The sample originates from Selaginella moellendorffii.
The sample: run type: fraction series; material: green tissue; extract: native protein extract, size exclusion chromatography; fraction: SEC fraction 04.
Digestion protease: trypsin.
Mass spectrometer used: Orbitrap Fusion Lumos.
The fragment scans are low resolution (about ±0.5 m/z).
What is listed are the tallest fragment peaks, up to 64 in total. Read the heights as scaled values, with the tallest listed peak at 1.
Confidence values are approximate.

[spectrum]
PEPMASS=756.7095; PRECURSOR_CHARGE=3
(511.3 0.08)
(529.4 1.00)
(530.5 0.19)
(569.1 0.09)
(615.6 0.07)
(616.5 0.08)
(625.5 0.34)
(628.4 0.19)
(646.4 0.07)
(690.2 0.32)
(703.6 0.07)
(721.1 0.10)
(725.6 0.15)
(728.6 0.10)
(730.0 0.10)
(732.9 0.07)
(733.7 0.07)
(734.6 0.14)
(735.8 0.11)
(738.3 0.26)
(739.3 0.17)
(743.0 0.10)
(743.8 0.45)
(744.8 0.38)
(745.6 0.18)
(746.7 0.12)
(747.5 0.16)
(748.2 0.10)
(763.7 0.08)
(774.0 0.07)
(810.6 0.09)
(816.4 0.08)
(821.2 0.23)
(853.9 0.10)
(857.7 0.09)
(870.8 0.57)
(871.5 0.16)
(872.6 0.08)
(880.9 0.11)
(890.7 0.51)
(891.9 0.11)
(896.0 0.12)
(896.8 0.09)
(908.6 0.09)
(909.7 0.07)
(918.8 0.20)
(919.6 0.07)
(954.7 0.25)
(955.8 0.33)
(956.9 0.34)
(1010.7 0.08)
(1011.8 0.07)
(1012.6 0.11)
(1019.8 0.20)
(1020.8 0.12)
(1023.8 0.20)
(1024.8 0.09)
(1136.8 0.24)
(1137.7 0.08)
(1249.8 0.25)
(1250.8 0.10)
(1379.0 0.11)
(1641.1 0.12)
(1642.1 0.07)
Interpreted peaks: 529.4: y5 | 743.8: y7 | 890.7: y8 | 1019.8: y9 | 646.4: b6 | 908.6: b8 | 1023.8: b9 | 1136.8: b10 | 569.1: b10^2+ | 1249.8: b11 | 625.5: b11^2+ | 1379.0: b12 | 690.2: b12^2+ | 763.7: b13^2+ | 1641.1: b14 | 821.2: b14^2+ | 870.8: b15^2+ | 725.6: y7-18 | 728.6: b7-17 | 616.5: b11-18^2+ | 628.4: y6 or b6-18 | 530.5: y5 M+1 | 891.9: y8 M+1 | 1020.8: y9 M+1 | 1024.8: b9 M+1 | 1137.7: b10 M+1 | 1250.8: b11 M+1 | 1642.1: b14 M+1
Candidate: QAAPYDVYDLLEFDVPVGTR
Posterior probability: 99%
Could also be: none
Mods: none; Elemental formula: C104H154N24O33; Calculated mass: 2267.1110 Da; Backbone bonds with an ion: 9 of 19; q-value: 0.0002; Source protein: NADH dehydrogenase [ubiquinone] iron-sulfur protein 2 (nad7, F2YI96); Position in protein: 238-257; Residues the ladder does not order: Q1-D6, V7-Y8, P16-R20